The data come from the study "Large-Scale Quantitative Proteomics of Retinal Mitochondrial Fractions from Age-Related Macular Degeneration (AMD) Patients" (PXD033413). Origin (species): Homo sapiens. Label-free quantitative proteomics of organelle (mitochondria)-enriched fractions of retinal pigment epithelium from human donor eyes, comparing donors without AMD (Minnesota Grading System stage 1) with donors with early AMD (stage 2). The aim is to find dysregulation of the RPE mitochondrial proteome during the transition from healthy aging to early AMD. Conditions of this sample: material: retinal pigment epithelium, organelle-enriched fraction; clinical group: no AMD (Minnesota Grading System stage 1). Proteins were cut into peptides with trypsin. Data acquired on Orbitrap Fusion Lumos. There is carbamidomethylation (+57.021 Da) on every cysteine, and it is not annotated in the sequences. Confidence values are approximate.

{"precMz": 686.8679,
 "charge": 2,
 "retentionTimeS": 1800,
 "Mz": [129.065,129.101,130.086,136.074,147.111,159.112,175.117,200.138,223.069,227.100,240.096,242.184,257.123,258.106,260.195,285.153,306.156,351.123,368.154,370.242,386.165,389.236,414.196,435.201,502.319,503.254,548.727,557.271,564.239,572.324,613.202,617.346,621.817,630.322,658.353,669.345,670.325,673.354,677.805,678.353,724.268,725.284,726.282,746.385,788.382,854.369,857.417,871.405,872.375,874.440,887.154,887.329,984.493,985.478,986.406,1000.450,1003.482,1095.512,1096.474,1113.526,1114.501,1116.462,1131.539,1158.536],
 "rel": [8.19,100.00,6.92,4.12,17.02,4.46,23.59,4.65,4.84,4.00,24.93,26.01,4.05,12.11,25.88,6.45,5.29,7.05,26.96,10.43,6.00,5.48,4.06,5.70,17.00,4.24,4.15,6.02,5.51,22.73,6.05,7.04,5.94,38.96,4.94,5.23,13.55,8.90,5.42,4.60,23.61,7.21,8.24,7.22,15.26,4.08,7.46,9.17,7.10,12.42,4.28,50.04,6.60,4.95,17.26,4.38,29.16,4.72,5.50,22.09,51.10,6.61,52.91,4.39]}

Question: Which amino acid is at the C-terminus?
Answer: Lysine, K.

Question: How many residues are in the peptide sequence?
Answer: Its length is 11 residues.

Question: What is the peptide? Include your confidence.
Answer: IKQEQEDLELK
Confidence: near certain, 99%

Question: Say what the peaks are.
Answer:
m/z 129.10: y1-H2O
m/z 1131.54: y9
m/z 630.32: y10++
m/z 1003.48: y8
m/z 242.18: b2
m/z 260.20: y2
m/z 1113.53: b9
m/z 147.11: y1
m/z 502.32: y4
m/z 874.44: y7
m/z 370.24: b3
m/z 871.41: b7
m/z 857.42: y7-NH3
m/z 746.39: y6
m/z 617.35: y5
m/z 130.09: y1-NH3
m/z 984.49: b8
m/z 557.27: b9++
m/z 389.24: y3
m/z 985.48: y8-H2O
m/z 1095.51: b9-H2O
m/z 678.35: parent-NH3++
Likely interfering peptide: EQQVYCEEMR, charge 2, m/z 686.29; its peaks: y1 175.12, b2 258.11, y2 306.16, b3 386.17, y3 435.20, y4 564.24, y5 724.27, y6 887.33